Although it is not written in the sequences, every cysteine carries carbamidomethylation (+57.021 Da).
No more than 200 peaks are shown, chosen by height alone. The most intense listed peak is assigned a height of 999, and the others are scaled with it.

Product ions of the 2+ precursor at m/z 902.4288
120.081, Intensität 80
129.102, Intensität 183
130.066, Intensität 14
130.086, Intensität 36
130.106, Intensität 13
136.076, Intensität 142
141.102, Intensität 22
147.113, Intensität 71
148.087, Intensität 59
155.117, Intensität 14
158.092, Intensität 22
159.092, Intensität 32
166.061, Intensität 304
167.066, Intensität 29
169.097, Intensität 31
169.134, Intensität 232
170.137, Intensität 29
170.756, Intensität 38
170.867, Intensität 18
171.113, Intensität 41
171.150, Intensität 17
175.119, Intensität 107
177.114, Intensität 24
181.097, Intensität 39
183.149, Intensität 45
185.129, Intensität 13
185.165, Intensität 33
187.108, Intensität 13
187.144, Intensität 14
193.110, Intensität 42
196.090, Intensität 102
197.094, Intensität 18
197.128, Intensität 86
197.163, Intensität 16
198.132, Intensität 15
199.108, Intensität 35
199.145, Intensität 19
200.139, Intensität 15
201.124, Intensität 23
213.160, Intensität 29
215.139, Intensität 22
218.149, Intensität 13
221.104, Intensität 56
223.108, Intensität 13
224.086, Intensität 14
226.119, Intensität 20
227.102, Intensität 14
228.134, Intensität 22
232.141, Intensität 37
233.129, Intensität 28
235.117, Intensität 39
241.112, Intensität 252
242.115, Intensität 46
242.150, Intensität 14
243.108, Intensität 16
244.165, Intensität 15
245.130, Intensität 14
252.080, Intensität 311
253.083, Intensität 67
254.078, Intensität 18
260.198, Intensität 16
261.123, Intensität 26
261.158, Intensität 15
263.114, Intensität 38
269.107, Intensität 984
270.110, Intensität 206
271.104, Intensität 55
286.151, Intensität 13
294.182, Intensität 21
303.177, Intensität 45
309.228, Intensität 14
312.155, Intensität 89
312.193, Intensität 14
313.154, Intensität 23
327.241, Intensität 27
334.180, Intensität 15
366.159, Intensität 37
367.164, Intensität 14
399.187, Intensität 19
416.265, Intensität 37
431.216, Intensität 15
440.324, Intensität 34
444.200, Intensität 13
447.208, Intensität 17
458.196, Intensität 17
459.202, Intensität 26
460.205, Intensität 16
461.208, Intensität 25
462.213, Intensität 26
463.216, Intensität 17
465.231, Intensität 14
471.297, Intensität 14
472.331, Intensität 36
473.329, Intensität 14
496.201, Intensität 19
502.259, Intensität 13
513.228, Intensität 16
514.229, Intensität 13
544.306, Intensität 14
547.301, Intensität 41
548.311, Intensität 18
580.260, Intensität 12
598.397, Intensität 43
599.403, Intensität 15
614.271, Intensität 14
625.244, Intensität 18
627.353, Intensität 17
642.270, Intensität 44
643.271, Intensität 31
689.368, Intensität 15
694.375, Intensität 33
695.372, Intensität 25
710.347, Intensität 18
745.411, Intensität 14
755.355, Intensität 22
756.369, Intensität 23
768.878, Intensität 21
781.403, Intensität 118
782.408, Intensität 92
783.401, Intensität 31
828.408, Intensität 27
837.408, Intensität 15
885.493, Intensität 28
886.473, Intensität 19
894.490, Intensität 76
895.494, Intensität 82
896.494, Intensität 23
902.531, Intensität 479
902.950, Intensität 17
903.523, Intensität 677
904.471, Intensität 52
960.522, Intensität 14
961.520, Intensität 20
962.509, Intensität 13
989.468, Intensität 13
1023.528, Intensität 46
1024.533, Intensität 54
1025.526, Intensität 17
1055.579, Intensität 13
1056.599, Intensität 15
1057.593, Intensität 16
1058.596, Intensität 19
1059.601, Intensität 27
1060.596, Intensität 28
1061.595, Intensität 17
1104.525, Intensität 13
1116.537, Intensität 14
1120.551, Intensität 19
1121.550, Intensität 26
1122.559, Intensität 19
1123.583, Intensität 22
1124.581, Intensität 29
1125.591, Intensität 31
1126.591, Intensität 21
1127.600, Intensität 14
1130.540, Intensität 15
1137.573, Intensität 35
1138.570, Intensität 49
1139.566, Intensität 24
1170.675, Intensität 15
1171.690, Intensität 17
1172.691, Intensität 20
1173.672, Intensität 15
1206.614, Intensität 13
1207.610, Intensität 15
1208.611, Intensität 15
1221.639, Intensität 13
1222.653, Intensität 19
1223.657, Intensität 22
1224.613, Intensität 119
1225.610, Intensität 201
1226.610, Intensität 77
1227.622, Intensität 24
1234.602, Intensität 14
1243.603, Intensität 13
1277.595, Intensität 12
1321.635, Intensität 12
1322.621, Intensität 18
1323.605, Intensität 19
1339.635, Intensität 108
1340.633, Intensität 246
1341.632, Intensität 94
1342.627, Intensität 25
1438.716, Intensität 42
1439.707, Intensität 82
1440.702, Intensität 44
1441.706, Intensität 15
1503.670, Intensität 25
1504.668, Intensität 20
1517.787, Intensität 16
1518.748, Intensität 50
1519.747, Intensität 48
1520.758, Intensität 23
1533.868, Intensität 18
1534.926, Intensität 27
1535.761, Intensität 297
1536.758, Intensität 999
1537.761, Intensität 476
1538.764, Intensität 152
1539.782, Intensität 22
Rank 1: MHPVDSNEISFMLAGR (prob. 0.99)
Molecular formula: C77H122N22O24S2
Explained intensity: 30%
Cleavages seen: 14 of 15
Peak labels:
- 175.12: y1
- 232.14: y2
- 303.18: y3
- 416.27: y4
- 547.30: y5
- 694.38: y6
- 781.40: y7
- 894.49: y8
- 1023.53: y9
- 1137.57: y10
- 1224.61: y11
- 1339.64: y12
- 1438.72: y13
- 1535.76: y14
- 269.11: b2
- 366.16: b3
- 465.23: b4
- 580.26: b5
- 158.09: y1-NH3
- 286.15: y3-NH3
- 1120.55: y10-NH3
- 1321.64: y12-H2O
- 1322.62: y12-NH3
- 828.41: y15-NH3²⁺
- 241.11: a2
- 242.15: int LAG
- 312.16: int PVD
- 399.19: int PVDS
- 513.23: int PVDSN
- 642.27: int PVDSNE
- 120.08: immonium F
- 242.12: a2 M+1
- 270.11: b2 M+1
- 367.16: b3 M+1
- 643.27: int PVDSNE M+1
- 695.37: y6 M+1
- 782.41: y7 M+1
- 895.49: y8 M+1
- 896.49: y8 M+2
- 1024.53: y9 M+1
- 1121.55: y10-NH3 M+1
- 1122.56: y10-NH3 M+2
- 1138.57: y10 M+1
- 1139.57: y10 M+2

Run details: The sample was digested using trypsin. Precursors were fragmented using HCD; instrument: Q Exactive HF.